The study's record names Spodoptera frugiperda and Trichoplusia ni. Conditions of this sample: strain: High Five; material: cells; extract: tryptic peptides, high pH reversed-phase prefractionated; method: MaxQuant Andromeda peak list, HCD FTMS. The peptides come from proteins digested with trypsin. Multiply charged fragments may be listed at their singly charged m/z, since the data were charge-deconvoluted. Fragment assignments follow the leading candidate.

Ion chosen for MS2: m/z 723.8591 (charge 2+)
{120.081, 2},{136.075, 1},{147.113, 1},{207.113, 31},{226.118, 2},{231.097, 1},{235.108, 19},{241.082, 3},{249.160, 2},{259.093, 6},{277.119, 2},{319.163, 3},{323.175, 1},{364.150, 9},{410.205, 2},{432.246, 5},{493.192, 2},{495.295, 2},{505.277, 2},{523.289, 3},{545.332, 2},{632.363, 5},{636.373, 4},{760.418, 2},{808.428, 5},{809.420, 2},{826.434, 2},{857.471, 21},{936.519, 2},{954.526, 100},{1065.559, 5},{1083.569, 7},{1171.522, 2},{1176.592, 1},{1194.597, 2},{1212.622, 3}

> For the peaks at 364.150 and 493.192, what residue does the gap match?
The residue matching the gap of 129.042 is glutamate (E), residue mass 129.043.

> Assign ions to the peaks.
147.113 → y1
319.163 → y3
432.246 → y4
545.332 → y5
632.363 → y6
760.418 → y7
857.471 → y8
954.526 → y9
1083.569 → y10
1212.622 → y11
235.108 → b2
364.150 → b3
493.192 → b4
936.519 → y9-H2O
1065.559 → y10-H2O
1194.597 → y11-H2O
207.113 → a2
226.118 → PQ internal
231.097 → EE-CO internal
241.082 → EE-H2O internal
259.093 → EE internal
277.119 → FE internal
410.205 → PPQS internal
523.289 → PPQSI internal
636.373 → PPQSIL internal
120.081 → F immonium

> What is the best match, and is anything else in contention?
SFEEPPQSILGDK, probability 0.99